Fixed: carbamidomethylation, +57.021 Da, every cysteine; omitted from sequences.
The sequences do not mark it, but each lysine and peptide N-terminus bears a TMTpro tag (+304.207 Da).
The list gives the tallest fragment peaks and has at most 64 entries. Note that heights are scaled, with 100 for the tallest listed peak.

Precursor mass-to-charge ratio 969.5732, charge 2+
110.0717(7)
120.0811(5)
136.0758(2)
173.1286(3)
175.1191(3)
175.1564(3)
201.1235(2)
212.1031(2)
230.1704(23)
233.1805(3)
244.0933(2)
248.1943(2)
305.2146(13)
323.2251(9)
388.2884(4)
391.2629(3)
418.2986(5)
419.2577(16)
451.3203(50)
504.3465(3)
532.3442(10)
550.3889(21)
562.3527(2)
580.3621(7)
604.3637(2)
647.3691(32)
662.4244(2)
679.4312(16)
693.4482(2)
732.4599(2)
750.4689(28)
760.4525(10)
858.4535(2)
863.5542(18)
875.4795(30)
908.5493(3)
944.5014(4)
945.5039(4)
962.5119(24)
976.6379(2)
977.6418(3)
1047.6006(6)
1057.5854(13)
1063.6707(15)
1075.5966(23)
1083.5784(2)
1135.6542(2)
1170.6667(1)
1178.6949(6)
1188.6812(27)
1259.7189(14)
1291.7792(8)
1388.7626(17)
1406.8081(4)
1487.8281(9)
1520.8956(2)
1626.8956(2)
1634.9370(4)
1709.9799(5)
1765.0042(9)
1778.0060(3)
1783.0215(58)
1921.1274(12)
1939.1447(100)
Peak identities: internal-SI-CO at 173.13, internal-SI at 201.12, cleaved tag at 305.21, a1 at 391.26, b1 at 419.26, y1 at 451.32, a2 at 504.35, b2 at 532.34, y2 at 550.39, b3 at 647.37, y3 at 679.43, y4-H2O at 732.46, y4 at 750.47, b4 at 760.45, b5-NH3 at 858.45, y5 at 863.55, b5 at 875.48, b6-H2O at 944.50, b6-H2O+i at 945.50, b6 at 962.51, y6 at 976.64, a7 at 1047.60, b7-H2O at 1057.59, y7 at 1063.67, b7 at 1075.60, b8-H2O at 1170.67, y8 at 1178.69, b8 at 1188.68, b9 at 1259.72, y9 at 1291.78, b10 at 1388.76, y10 at 1406.81, b11 at 1487.83
Proposed peptide: NLDLDSIIAEVK
Confidence: 99%
Other candidates: none in contention
Modifications: only the fixed ones; Formula: C74[13C]14H150N16[15N]4O27; Calculated mass: 1937.1330 Da; Cleavages seen: 11 of 11; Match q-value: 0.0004; Order taken from the database: none

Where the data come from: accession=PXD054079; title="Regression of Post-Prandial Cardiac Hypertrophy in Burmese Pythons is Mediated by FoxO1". Species sampled: Python bivittatus. Recorded for this sample: material: heart ventricle tissue; mixed: pooled feeding timepoints (TMT multiplex). The proteins were cleaved with trypsin. Instrument | Q Exactive HF-X. These are deconvoluted peaks, so an ion of higher charge, the precursor included, can appear at its 1+ m/z.